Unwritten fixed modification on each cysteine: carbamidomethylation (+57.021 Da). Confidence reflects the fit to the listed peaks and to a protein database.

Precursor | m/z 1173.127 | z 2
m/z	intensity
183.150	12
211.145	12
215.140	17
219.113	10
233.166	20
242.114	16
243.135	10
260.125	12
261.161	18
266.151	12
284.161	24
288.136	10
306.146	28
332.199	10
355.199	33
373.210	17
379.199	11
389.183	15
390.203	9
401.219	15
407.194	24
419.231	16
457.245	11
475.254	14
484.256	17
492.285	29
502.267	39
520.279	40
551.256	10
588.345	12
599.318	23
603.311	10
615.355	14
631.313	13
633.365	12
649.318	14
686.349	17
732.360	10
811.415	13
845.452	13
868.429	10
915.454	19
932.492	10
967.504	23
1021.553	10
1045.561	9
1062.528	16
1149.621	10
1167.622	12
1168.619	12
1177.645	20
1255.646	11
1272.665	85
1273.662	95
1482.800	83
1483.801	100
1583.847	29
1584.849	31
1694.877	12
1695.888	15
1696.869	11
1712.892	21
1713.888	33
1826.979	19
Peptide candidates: {"LTSAFIETPIPLFTQSHGVSLS": "almost certain"}
Chemical formula: C108H169N25O33
Calculated mass: 2344.2315 Da
Bonds covered: 11 of 21
Neutral mass: 2344.239 Da
Cleavage: one end was not made by the enzyme
Marked peaks:
183.150	12	none
211.145	12	none
215.140	17	b2+
219.113	10	none
233.166	20	none
242.114	16	int TSA-H2O
243.135	10	none
260.125	12	int TSA
261.161	18	none
266.151	12	none
284.161	24	b3-H2O+
288.136	10	int SAF-H2O
306.146	28	int SAF
332.199	10	int AFI
355.199	33	b4-H2O+
373.210	17	b4+
379.199	11	none
389.183	15	none
390.203	9	int FIE
401.219	15	none
407.194	24	int TSAF
419.231	16	int SAFI
457.245	11	none
475.254	14	none
484.256	17	none
492.285	29	a5+
502.267	39	b5-H2O+
520.279	40	b5+
551.256	10	none
588.345	12	none
599.318	23	y6+
603.311	10	none
615.355	14	b6-H2O+
631.313	13	none
633.365	12	b6+
649.318	14	none
686.349	17	y7+
732.360	10	none
811.415	13	none
845.452	13	b8-H2O+
868.429	10	none
915.454	19	y9+
932.492	10	none
967.504	23	none
1021.553	10	none
1045.561	9	none
1062.528	16	y10+
1149.621	10	none
1167.622	12	none
1168.619	12	none
1177.645	20	none
1255.646	11	y12-NH3+
1272.665	85	y12+
1273.662	95	y12+ 13C
1482.800	83	y14+
1483.801	100	y14+ 13C
1583.847	29	y15+
1584.849	31	y15+ 13C
1694.877	12	y16-H2O+
1695.888	15	y16-H2O+ 13C
1696.869	11	none
1712.892	21	y16+
1713.888	33	y16+ 13C
1826.979	19	none

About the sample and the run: Sample: Homo sapiens. Sample conditions: material: lens fiber cells; extract: urea-insoluble fraction; lens region: outer nucleus. Proteins were cut into peptides with trypsin. Instrument: Q Exactive (fragmentation by HCD).